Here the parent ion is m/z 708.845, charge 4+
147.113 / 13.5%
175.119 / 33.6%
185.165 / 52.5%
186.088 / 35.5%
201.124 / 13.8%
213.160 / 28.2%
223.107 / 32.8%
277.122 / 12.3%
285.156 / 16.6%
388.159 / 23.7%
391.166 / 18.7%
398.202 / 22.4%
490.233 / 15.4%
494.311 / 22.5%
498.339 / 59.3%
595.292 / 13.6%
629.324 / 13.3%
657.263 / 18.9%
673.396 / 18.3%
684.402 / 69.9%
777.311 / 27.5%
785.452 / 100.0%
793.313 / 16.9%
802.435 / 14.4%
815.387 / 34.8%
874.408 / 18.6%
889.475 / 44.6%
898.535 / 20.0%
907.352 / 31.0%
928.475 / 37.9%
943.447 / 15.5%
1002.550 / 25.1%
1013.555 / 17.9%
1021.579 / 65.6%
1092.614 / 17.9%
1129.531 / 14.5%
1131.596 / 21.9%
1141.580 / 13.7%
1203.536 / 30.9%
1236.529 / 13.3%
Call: SYHEEFNPPKEAM[+15.9949]KDDITGEPLIR, 0.90
Calculated monoisotopic mass: 2831.3436 Da | Share of listed intensity explained: 38% | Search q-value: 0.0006 | Protein's organism: Rattus norvegicus | Neutral mass: 2831.351 Da | Residues whose order the peaks leave open: S1-H3, E4-F6, P8-D15, G19-E20, P21-I23
Peak annotations:
147.113 / 13.5% "?"
175.119 / 33.6% "y1"
185.165 / 52.5% "?"
186.088 / 35.5% "?"
201.124 / 13.8% "?"
213.160 / 28.2% "?"
223.107 / 32.8% "a2"
277.122 / 12.3% "?"
285.156 / 16.6% "?"
388.159 / 23.7% "b3"
391.166 / 18.7% "internal M[+15.9949]KD"
398.202 / 22.4% "?"
490.233 / 15.4% "?"
494.311 / 22.5% "?"
498.339 / 59.3% "y4"
595.292 / 13.6% "?"
629.324 / 13.3% "?"
657.263 / 18.9% "?"
673.396 / 18.3% "?"
684.402 / 69.9% "y6"
777.311 / 27.5% "?"
785.452 / 100.0% "y7"
793.313 / 16.9% "b6"
802.435 / 14.4% "?"
815.387 / 34.8% "?"
874.408 / 18.6% "?"
889.475 / 44.6% "?"
898.535 / 20.0% "y8"
907.352 / 31.0% "b7"
928.475 / 37.9% "?"
943.447 / 15.5% "?"
1002.550 / 25.1% "?"
1013.555 / 17.9% "y9"
1021.579 / 65.6% "?"
1092.614 / 17.9% "?"
1129.531 / 14.5% "?"
1131.596 / 21.9% "?"
1141.580 / 13.7% "?"
1203.536 / 30.9% "?"
1236.529 / 13.3% "?"

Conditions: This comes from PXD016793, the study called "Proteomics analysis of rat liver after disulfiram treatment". The sample was sourced from Rattus norvegicus. The proteins were cleaved with trypsin. Instrument and fragmentation method: Q Exactive, HCD.